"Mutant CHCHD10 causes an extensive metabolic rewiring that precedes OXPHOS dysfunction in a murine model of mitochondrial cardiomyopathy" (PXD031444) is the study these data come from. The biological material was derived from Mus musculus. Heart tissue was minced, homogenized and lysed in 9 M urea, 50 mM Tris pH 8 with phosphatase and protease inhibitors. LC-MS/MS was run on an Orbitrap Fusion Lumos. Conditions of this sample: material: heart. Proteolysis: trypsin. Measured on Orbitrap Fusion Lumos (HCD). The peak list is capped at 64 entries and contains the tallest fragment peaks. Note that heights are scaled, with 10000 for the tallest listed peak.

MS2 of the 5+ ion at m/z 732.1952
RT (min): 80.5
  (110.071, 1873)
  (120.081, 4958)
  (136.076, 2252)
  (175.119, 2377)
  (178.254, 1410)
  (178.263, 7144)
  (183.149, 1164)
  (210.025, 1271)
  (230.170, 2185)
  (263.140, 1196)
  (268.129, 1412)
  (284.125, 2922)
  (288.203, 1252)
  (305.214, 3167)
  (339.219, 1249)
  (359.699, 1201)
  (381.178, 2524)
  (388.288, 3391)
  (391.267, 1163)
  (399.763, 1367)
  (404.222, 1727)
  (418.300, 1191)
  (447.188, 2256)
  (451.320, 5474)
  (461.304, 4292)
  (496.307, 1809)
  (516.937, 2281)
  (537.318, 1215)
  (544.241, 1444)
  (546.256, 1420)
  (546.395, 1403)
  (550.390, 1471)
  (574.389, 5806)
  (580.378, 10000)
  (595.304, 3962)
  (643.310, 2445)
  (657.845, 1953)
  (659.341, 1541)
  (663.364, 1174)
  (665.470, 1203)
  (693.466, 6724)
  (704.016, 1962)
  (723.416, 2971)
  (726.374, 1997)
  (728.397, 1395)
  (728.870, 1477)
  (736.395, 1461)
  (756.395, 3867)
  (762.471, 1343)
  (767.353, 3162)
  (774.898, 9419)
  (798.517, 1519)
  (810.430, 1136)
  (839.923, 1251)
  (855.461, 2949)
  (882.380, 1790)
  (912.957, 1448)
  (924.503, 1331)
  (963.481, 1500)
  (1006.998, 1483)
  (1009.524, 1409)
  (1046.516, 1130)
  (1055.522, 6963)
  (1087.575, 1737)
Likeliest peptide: FK(+304.21)LPPGEYVLVPSTFEPHK(+304.21)DGDFC(+57.02)IR - confident
PTMs: a TMTpro tag on K2, a TMTpro tag on K19 and carbamidomethylation on C24; Chemical formula: C158[13C]14H260N36[15N]4O45S; Mass error: +1.0 ppm; Explained intensity: 57%; Backbone bonds with an ion: 15 of 25; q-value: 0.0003; Observed mass: 3655.940 Da; Order not fixed by the main ion series: F1-K2, P4-E7, Y8-V11, F15-E16, G21-D22, F23-C24
Matched peaks: 175.119 = y(1), 288.203 = y(2), 595.304 = y(4), 767.353 = y(6), 882.380 = y(7), 657.845 = y(8)++, 726.374 = y(9)++, 774.898 = y(10)++, 516.937 = y(10)+++, 912.957 = y(12)++, 963.481 = y(13)++, 1006.998 = y(14)++, 1055.522 = y(15)++, 704.016 = y(15)+++, 580.378 = b(2), 693.466 = b(3), 537.318 = b(7)++, 1046.516 = y(15)-H2O++, 665.470 = a(3), 263.140 = int(YV), 284.125 = int(PGE), 381.178 = int(PPGE), 447.188 = int(PGEY), 544.241 = int(PPGEY), 546.256 = int(PGEYV), 546.395 = int(K(+304.21)L), 643.310 = int(PPGEYV), 659.341 = int(PGEYVL), 110.071 = immonium H, 120.081 = immonium F, 136.076 = immonium Y, 305.214 = intact tag